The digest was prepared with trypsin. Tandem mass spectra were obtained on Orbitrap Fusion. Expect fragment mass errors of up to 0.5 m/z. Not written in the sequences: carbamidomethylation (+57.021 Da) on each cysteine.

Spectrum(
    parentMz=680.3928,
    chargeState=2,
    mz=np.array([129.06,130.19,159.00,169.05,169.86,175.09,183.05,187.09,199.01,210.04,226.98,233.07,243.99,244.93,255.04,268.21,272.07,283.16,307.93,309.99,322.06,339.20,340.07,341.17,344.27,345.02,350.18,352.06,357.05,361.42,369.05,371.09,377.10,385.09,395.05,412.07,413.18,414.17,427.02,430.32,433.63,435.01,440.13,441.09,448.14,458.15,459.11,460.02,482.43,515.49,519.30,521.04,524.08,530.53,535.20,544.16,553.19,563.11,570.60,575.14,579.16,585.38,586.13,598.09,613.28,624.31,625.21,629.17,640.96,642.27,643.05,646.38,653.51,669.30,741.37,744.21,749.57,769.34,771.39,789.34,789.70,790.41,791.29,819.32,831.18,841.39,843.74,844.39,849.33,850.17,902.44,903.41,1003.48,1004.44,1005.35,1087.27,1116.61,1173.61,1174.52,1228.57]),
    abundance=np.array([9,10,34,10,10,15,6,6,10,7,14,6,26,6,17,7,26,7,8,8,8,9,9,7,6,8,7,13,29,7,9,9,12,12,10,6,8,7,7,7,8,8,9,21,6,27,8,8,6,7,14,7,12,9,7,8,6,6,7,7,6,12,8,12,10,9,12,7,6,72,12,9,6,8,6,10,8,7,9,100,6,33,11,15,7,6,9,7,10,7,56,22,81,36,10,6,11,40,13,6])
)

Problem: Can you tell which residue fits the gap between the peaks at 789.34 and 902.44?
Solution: The step is 113.10; leucine or isoleucine (L/I) has residue mass 113.08 and matches it.

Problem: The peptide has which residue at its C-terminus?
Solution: R, that is, arginine.

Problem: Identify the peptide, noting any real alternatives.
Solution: WGITLFGSLLPR
How sure: 99%
Could also be: -

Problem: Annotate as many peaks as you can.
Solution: 175.09 = y1, 243.99 = b2, 255.04 = y2-17, 272.07 = y2, 357.05 = b3, 385.09 = y3, 395.05 = y7^2, 440.13 = b4-18, 458.15 = b4, 459.11 = b4 13C, 553.19 = b5-18, 585.38 = y5, 624.31 = y6-18, 642.27 = y6, 771.39 = y7-18, 789.34 = y7, 844.39 = b8-18, 902.44 = y8, 903.41 = y8 13C, 1003.48 = y9, 1004.44 = y9 13C, 1116.61 = y10, 1173.61 = y11, 1174.52 = y11 13C

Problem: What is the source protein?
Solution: Alpha-1,4 glucan phosphorylase (Tery_3694, Q10YB9), residues 388 to 399.

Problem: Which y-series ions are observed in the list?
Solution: y1, y2, y3, y5, y6, y7, y8, y9, y10 and y11.